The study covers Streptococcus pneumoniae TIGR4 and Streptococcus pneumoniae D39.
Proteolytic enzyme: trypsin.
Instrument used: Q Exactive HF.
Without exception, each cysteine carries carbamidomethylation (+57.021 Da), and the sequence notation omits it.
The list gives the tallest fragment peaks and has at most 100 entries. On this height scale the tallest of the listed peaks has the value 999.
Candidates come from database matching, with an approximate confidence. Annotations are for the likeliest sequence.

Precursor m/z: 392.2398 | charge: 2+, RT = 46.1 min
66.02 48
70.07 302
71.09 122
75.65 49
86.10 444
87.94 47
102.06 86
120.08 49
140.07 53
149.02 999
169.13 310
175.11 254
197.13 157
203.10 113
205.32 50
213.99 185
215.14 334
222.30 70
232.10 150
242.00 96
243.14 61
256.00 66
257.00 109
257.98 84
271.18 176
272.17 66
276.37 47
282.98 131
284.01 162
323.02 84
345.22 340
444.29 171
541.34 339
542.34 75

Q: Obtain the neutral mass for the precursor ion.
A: That works out to 782.465 Da: (m/z − 1.00728) × 2.

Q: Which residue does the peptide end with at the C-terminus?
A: R (arginine).

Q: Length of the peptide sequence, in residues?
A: Residues: 7.

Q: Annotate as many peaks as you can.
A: 70.07 = Imm-P | 86.10 = Imm-L/I | 102.06 = Imm-E | 215.14 = a2 | 243.14 = b2 | 271.18 = y5++ | 345.22 = y3 | 541.34 = y5

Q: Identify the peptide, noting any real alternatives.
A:
1. LEPVIGR, probability 0.90

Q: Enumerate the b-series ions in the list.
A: b2.

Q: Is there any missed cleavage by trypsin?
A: None.